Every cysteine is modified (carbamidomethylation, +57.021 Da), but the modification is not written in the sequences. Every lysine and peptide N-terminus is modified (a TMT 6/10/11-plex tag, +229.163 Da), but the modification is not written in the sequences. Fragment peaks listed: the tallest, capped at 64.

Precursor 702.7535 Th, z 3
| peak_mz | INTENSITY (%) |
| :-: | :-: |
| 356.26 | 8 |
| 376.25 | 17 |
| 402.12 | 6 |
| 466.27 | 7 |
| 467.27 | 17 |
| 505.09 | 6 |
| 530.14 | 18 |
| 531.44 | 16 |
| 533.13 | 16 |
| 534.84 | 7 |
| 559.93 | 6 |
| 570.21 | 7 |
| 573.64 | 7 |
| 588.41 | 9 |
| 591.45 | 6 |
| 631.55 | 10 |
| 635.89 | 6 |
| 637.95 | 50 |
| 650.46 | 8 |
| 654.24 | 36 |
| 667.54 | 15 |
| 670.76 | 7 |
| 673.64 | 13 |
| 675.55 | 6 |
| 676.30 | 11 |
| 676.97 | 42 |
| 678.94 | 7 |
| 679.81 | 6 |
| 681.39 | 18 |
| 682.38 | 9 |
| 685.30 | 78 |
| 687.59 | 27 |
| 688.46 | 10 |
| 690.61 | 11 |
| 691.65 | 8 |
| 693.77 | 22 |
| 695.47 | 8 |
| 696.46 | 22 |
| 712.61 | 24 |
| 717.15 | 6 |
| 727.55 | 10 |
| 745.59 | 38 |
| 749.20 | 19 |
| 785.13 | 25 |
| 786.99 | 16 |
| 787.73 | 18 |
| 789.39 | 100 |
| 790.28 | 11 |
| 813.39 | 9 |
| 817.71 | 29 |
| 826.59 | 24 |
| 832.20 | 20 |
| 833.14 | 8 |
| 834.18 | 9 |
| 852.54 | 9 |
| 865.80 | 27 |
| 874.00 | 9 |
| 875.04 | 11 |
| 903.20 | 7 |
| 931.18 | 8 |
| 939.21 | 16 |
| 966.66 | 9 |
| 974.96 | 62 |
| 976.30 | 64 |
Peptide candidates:
#1 ATMPSDVLEVTKK (99%)
Mods: only the fixed ones | Theoretical neutral mass: 2105.2375 Da | Matched intensity: 13% | Bond coverage: 7 of 12 | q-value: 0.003 | Source protein: Eukaryotic initiation factor 4A-I (Eif4a1, P60843) | Protein positions: 214-226 | Specificity: one end was not made by the enzyme
Fragment assignments: 637.95 (y7 2+); 687.59 (b11 2+); 787.73 (y10 2+); 376.25 (y1); 533.13 (b3); 588.41 (y6 2+); 695.47 (y8 2+); 466.27 (b7 2+); 402.12 (b2)

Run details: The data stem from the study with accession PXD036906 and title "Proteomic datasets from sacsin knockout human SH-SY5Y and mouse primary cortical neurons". The origin of the sample is Mus musculus. The enzyme used for digestion was trypsin. Fragmentation: CID. Fragment masses are of low resolution, good to about 0.5 m/z.